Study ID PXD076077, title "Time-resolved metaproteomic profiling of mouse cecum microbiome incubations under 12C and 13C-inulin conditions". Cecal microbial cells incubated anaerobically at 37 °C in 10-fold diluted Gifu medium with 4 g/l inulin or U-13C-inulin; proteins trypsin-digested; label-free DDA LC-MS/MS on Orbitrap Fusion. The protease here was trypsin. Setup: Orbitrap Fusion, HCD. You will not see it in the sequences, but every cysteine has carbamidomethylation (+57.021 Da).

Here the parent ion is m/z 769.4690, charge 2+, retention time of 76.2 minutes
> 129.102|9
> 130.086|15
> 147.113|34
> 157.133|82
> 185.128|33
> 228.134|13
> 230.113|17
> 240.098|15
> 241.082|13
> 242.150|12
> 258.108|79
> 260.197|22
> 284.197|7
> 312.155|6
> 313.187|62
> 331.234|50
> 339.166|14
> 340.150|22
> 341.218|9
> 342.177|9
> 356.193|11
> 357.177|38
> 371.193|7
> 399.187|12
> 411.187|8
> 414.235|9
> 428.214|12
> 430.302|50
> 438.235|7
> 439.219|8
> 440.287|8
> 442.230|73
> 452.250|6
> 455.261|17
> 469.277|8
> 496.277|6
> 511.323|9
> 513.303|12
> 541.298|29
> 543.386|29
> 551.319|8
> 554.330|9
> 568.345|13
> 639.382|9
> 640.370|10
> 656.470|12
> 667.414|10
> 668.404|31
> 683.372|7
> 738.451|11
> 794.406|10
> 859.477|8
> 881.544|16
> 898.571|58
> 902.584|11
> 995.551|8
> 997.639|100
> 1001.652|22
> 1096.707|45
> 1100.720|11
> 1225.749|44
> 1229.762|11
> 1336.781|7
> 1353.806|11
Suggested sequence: AIQEVVQNIIVAIK
ID confidence: near certain
Mods: none
Elemental formula: C70H124N18O20
Calculated monoisotopic mass: 1536.9239 Da
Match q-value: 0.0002
Assigned peaks:
129.102 y1-H2O
130.086 y1-NH3
147.113 y1
157.133 a2
185.128 b2
228.134 internal-VQ
230.113 internal-QE-CO
240.098 internal-QE-H2O
242.150 internal-IQ
258.108 internal-QE
260.197 y2
284.197 internal-IVA
313.187 b3
331.234 y3
339.166 internal-QEV-H2O
341.218 internal-NII
342.177 internal-VQN
356.193 internal-QNI
357.177 internal-QEV
371.193 internal-IQE
414.235 a4
430.302 y4
440.287 internal-NIIV
442.230 b4
455.261 internal-VQNI
469.277 internal-QNII
513.303 a5
541.298 b5
543.386 y5
640.370 b6
656.470 y6
668.404 y12-H2O²⁺
881.544 y8-NH3
898.571 y8
995.551 b9
997.639 y9
1096.707 y10
1225.749 y11
1336.781 y12-NH3
1353.806 y12